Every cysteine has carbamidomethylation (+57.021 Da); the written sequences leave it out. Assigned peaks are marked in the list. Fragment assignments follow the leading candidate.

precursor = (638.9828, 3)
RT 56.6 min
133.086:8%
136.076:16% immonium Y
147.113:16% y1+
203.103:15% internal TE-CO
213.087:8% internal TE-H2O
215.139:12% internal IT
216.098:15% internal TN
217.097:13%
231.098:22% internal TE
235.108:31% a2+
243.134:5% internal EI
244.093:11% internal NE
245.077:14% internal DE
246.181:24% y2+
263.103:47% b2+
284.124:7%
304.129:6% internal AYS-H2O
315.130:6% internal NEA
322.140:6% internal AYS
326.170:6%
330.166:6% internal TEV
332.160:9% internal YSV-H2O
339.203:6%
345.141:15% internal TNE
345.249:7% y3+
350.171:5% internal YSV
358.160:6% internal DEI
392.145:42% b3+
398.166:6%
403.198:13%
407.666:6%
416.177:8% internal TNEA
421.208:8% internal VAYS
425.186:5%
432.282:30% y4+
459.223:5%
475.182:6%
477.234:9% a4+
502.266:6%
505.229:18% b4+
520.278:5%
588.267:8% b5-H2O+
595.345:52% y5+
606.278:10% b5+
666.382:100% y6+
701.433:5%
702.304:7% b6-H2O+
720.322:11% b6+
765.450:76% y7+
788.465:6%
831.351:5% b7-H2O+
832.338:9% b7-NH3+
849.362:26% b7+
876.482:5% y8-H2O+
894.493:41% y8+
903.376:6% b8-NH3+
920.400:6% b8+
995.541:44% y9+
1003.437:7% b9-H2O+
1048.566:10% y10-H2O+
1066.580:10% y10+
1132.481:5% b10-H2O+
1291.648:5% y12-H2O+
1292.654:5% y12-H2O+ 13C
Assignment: FDEITNEATEVAYSVVK
Estimated probability: 0.99
Modifications: none
Elemental formula: C85H131N19O31
Precursor mass error: +0.4 ppm
Share of listed intensity explained: 89%
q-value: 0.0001
Source protein: Chaperone protein DnaK2 (dnaK2, P22358)
Residues: 77-93
Protein's organism: Synechocystis sp.
Measured neutral mass: 1913.927 Da

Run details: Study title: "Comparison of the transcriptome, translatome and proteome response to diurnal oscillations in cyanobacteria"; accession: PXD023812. In terms of species, the sample is from Synechocystis sp. PCC 6803 substr. GT-I. Recorded for this sample: strain: PCC 6803 substrain GT-I; material: cells; medium: BG-11; setting: turbidostat photobioreactor, artificial day-night light regime, 7% CO2. Protein digestion was performed with trypsin. Setup: Q Exactive HF, HCD.